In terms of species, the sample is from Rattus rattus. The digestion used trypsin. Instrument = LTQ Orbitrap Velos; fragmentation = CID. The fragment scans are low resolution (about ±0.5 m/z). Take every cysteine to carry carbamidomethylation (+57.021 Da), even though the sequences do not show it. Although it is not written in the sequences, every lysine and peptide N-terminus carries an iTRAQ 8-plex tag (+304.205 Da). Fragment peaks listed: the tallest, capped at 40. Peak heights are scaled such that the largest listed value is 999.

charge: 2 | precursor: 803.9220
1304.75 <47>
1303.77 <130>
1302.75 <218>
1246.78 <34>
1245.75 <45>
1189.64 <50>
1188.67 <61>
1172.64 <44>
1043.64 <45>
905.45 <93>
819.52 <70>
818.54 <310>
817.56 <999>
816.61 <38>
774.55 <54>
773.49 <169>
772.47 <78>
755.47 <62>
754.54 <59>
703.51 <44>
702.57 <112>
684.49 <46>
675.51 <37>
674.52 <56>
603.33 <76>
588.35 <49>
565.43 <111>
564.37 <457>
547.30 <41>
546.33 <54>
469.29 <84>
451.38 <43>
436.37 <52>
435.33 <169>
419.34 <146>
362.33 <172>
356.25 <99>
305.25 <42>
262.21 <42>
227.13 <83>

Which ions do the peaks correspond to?
435.33 (y3), 564.37 (y4), 905.45 (y7), 1188.67 (y10), 1245.75 (y11), 362.33 (b1), 419.34 (b2), 603.33 (b4), 702.57 (b5), 817.56 (b6), 1043.64 (b8), 1172.64 (b9), 305.25 (y2-NH3), 772.47 (y6-H2O), 773.49 (y6-NH3), 684.49 (b5-H2O), 674.52 (a5), 436.37 (y3 13C), 565.43 (y4 13C), 703.51 (b5 13C), 774.55 (y6-NH3 13C), 818.54 (b6 13C), 1189.64 (y10 13C), 1246.78 (y11 13C)

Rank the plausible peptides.
GGPSVDPEELFR [0.99]